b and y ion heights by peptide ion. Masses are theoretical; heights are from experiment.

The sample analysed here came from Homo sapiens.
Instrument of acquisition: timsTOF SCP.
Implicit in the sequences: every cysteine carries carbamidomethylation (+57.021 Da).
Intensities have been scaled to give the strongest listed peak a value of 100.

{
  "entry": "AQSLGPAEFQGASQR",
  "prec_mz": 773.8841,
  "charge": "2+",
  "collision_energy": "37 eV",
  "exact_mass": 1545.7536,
  "peaks": {"390.210": [75.2, "y3"], "461.247": [86.2, "y4"], "518.268": [61.5, "y5"], "754.373": [78.9, "b8"], "922.438": [89.9, "y8"], "993.475": [100.0, "y9"], "1147.549": [73.4, "y11"]}
}

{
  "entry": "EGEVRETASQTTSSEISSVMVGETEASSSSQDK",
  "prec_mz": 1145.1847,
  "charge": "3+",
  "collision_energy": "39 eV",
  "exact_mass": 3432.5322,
  "peaks": {"390.198": [42.7, "y3"], "477.230": [23.8, "y4"], "564.262": [100.0, "y5"], "651.294": [37.9, "y6"], "688.818": [65.0, "b13++"], "728.317": [42.7, "y14++"], "738.326": [47.6, "y7"], "777.851": [61.7, "y15++"], "796.855": [44.2, "b15++"], "809.364": [52.4, "y8"], "853.397": [72.8, "b16++"], "938.406": [28.6, "y9"], "989.964": [47.6, "b19++"], "1039.454": [31.5, "y10"], "1055.484": [41.3, "b20++"], "1105.018": [63.6, "b21++"], "1133.529": [40.8, "b22++"], "1168.496": [54.3, "y11"], "1198.050": [34.0, "b23++"], "1225.518": [43.2, "y12"], "1248.574": [36.9, "b24++"], "1324.586": [47.6, "y13"], "1348.614": [17.5, "b26++"], "1554.695": [22.3, "y15"]}
}

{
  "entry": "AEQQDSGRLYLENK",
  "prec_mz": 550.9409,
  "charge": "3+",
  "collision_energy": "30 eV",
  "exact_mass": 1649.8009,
  "peaks": {"261.156": [25.4, "y2"], "329.146": [28.6, "b3"], "390.198": [28.9, "y3"], "468.269": [38.2, "y7++"], "496.780": [22.7, "y8++"], "503.282": [13.4, "y4"], "540.296": [43.6, "y9++"], "597.809": [100.0, "y10++"], "661.839": [80.8, "y11++"], "666.346": [29.2, "y5"], "725.868": [28.9, "y12++"], "779.430": [19.5, "y6"], "790.389": [9.4, "y13++"], "872.386": [12.6, "b8"], "935.531": [24.9, "y7"], "1079.584": [10.2, "y9"]}
}

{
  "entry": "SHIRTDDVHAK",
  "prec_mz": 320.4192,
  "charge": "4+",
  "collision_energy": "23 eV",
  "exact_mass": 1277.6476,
  "peaks": {"225.098": [61.9, "b2"], "285.156": [100.0, "y5++"], "338.182": [70.9, "b3"], "355.209": [74.2, "y3"], "355.683": [59.4, "b6++"], "413.196": [74.2, "b7++"], "454.277": [30.3, "y4"], "471.244": [52.2, "y8++"], "527.786": [53.6, "y9++"], "710.358": [32.9, "b6"], "785.379": [35.5, "y7"], "825.385": [85.8, "b7"]}
}

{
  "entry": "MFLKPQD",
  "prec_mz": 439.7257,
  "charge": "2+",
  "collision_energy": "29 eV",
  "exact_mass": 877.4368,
  "peaks": {"262.103": [16.3, "y2"], "359.156": [100.0, "y3"], "392.200": [21.9, "b3"], "487.251": [31.7, "y4"], "520.295": [18.5, "b4"], "600.335": [36.6, "y5"], "745.407": [18.3, "b6"], "747.404": [21.0, "y6"]}
}

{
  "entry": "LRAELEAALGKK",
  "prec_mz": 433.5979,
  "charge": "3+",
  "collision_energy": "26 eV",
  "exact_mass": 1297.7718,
  "peaks": {"332.229": [43.5, "y3"], "445.313": [67.6, "y4"], "470.272": [77.2, "b4"], "516.350": [56.5, "y5"], "583.356": [37.2, "b5"], "587.388": [61.4, "y6"], "712.399": [100.0, "b6"], "716.430": [52.4, "y7"], "783.436": [49.7, "b7"], "854.473": [47.6, "b8"]}
}

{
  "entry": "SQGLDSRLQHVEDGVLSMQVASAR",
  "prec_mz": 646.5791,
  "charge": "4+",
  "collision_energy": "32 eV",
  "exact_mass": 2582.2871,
  "peaks": {"216.098": [16.9, "b2"], "273.119": [33.8, "b3"], "333.188": [37.9, "y3"], "404.225": [100.0, "y4"], "429.227": [12.0, "b8++"], "493.257": [28.3, "b9++"], "503.294": [46.9, "y5"], "561.786": [41.1, "b10++"], "611.320": [26.1, "b11++"], "631.352": [42.0, "y6"], "675.842": [28.9, "b12++"], "733.355": [27.2, "b13++"], "761.866": [28.6, "b14++"], "762.393": [22.9, "y7"], "811.400": [44.4, "b15++"], "849.425": [29.4, "y8"], "867.942": [21.0, "b16++"], "911.458": [27.8, "b17++"], "985.506": [26.7, "b9"], "1041.008": [28.6, "b19++"], "1042.039": [11.2, "y19++"], "1099.553": [17.2, "y20++"], "1122.565": [10.6, "b10"], "1221.633": [12.5, "b11"]}
}

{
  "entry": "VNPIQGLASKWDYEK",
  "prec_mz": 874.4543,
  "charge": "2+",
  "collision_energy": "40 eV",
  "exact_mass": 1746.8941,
  "peaks": {"276.155": [100.0, "y2"], "311.171": [44.4, "b3"], "424.255": [38.0, "b4"], "439.219": [85.4, "y3"], "552.314": [21.6, "b5"], "554.246": [50.3, "y4"], "609.336": [75.4, "b6"], "722.420": [29.2, "b7"], "740.325": [38.6, "y5"], "793.457": [5.8, "b8"], "955.452": [55.6, "y7"], "1026.489": [29.2, "y8"], "1196.595": [33.9, "y10"]}
}